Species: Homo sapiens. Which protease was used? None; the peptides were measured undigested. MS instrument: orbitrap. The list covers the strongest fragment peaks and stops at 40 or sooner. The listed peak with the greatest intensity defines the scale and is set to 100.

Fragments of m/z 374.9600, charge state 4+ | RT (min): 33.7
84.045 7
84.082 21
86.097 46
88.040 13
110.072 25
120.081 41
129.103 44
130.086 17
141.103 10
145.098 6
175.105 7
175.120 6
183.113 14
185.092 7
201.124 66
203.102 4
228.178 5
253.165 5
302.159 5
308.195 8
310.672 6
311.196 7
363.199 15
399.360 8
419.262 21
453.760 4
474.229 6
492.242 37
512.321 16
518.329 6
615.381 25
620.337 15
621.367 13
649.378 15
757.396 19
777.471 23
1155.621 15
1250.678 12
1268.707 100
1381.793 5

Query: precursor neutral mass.
Subtract 1.00728 from the m/z and multiply the result by 4: 1495.811 Da.

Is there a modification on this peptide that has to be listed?
Nope.

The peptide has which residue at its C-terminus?
It is arginine (R).

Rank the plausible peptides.
#1 DIIRLEHKETSR: 0.99

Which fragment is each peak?
immonium E-H2O (84.045), immonium K-NH3 (84.082), immonium L/I (86.097), a1 (88.040), immonium H (110.072), y1 (175.120), a2 (201.124), y5-NH3(2+) (302.159), y5(2+) (310.672), y3 (363.199), y4-H2O (474.229), y4 (492.242), internal-IRLE (512.321), y5 (620.337), y6 (757.396), y9 (1155.621), y10 (1268.707), y11 (1381.793)

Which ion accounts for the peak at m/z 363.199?
The signal at m/z 363.199 is annotated y3: the last 3 residues (TSR), charge 1+.

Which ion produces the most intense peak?
The annotation at m/z 1268.707 is y10, which stands for the last 10 residues (IRLEHKETSR), charge 1+.

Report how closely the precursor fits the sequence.
Against the calculated m/z of 374.9599, the error is +0.1 ppm.

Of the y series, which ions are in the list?
y1, y3, y4, y5, y6, y9, y10 and y11.